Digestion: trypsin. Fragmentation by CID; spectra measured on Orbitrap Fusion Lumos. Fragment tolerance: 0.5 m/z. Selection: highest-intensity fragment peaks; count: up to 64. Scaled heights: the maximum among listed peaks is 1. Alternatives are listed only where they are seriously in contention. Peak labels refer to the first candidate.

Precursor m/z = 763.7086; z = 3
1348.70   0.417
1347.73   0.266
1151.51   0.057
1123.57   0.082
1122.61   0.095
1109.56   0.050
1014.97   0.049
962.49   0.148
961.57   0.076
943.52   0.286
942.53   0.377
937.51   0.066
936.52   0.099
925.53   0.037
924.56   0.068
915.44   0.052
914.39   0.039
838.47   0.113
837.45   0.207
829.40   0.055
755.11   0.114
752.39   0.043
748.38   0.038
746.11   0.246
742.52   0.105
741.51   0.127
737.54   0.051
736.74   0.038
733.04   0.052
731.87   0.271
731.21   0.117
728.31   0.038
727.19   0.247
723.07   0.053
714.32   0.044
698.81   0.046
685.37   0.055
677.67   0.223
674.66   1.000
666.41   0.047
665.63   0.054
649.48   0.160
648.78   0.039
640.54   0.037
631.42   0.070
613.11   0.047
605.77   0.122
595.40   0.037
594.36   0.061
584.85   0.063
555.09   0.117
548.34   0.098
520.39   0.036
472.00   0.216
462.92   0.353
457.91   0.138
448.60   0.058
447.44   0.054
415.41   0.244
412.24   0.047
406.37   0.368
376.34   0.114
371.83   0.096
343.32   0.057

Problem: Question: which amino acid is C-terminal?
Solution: That is arginine (R).

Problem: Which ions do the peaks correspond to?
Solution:
y8 837.45
y9 936.52
y11 1122.61
y13 1347.73
y13++ 674.66
y14++ 731.21
b4 548.34
b5 685.37
b6++ 371.83
b7 829.40
b7++ 415.41
b8 942.53
b8++ 472.00
b11++ 613.11
b12++ 677.67
b13++ 727.19
b7-H2O++ 406.37
b8-H2O 924.56
b8-H2O++ 462.92
y8 iso1 838.47
b8-H2O iso1 925.53
y9 iso1 937.51
b8 iso1 943.52
y11 iso1 1123.57

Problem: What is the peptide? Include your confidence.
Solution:
1. (tmt)-GSSSHGSIPQGEVGSSNMVSR, high, 99%

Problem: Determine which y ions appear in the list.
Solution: y8, y9, y11, y13 and y14.

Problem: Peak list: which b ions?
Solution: b4, b5, b6, b7, b8, b11, b12 and b13.

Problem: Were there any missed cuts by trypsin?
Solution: Missed sites: 0.

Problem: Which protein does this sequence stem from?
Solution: Guanine nucleotide exchange factor subunit RIC1 (RIC1, Q4ADV7), residues 1379 to 1399.